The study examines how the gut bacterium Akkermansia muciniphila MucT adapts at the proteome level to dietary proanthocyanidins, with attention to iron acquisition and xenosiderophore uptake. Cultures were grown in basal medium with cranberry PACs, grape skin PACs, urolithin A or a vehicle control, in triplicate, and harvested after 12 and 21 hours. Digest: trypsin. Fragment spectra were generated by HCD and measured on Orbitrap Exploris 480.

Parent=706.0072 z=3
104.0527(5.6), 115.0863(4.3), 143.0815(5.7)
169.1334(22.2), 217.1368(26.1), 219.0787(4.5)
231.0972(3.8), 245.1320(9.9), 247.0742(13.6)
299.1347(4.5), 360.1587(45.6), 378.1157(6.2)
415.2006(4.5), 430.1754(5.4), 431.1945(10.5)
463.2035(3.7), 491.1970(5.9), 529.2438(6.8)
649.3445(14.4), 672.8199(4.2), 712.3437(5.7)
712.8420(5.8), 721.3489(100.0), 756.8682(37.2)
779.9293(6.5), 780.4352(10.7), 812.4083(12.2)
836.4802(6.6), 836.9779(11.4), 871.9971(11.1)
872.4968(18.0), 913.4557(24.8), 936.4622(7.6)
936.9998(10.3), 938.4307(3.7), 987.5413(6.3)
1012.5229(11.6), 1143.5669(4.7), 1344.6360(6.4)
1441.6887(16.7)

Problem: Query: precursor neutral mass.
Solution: Neutral mass = 3 × (m/z − 1.00728) = 2115.000 Da.

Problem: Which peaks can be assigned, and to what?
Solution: 649.3445 [y6], 812.4083 [y7 +Y], 913.4557 [y8 +T], 1012.5229 [y9 +V], 1143.5669 [y10 +M], 1344.6360 [y13 +GGS], 672.8199 [y13++], 1441.6887 [y14 +P], 721.3489 [y14++], 756.8682 [y15++ +A], 245.1320 [b2 +LM], 360.1587 [b3 +D], 491.1970 [b4 +M], 712.3437 [y14-H2O++], 712.8420 [y14-NH3++], 217.1368 [a2], 463.2035 [a4], 219.0787 [internal-SM], 247.0742 [internal-MD], 299.1347 [internal-PGGS], 378.1157 [internal-MDM], 430.1754 [internal-PGGSM], 431.1945 [internal-DMLA], 529.2438 [internal-PGGSMV], 104.0527 [imm M]

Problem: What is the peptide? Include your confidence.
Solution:
- LMDMLAPGGSMVTYGAMSRK, probability 99%

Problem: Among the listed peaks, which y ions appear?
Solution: y6, y7, y8, y9, y10, y13, y14 and y15.